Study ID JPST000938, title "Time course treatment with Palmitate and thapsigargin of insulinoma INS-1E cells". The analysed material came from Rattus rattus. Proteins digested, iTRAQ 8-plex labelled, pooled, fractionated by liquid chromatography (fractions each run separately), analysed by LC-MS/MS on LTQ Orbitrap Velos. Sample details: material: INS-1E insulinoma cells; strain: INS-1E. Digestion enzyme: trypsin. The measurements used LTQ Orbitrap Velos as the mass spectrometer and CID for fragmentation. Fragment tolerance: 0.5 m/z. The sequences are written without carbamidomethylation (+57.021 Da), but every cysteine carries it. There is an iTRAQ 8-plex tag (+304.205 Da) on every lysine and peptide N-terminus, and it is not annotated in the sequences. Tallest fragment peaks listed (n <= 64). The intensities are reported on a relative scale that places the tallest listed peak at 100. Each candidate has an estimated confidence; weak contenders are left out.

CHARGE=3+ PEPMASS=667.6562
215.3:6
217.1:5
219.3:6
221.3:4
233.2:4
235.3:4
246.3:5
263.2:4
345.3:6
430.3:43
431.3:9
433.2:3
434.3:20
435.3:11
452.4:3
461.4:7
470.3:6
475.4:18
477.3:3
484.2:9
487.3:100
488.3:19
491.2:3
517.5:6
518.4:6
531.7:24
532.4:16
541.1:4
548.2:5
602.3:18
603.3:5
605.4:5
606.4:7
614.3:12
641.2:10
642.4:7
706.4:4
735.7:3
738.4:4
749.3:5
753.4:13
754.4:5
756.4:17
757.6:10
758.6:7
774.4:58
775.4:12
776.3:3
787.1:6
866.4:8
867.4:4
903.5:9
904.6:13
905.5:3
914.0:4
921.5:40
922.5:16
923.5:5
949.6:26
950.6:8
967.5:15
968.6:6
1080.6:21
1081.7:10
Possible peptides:
- EGDM[Oxidation]LTLFDGDGPSAR, secure, 99%
Mods: oxidation on M4 | Theoretical neutral mass: 1999.9464 Da | Mass error: +0.2 ppm | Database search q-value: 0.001 | From protein: Seizure 6-like protein 2 (Sez6l2, A6I9J3) | Protein positions: 576-591 | Observed mass: 1999.947 Da
Explained peaks: 487.3 [y5+]; 774.4 [y8+]; 430.3 [y4+]; 921.5 [y9+]; 949.6 [b6-H2O+]; 1080.6 [b7+]; 434.3 [b1+]; 488.3 [y5+ 13C]; 602.3 [y6+]; 922.5 [y9+ 13C]; 967.5 [b6+]; 753.4 [b4+]; 775.4 [y8+ 13C]; 614.3 [b8++]; 1081.7 [b7+ 13C]; 641.2 [y7-H2O+]; 431.3 [y4+ 13C]; 866.4 [b5+]; 950.6 [b6-H2O+ 13C]; 461.4 [y9++]; 606.4 [b3+]; 470.3 [y5-NH3+]; 968.6 [b6+ 13C]; 603.3 [y6+ 13C]; 754.4 [b4+ 13C]; 867.4 [b5+ 13C]; 914.0 [b15++]; 491.2 [b2+]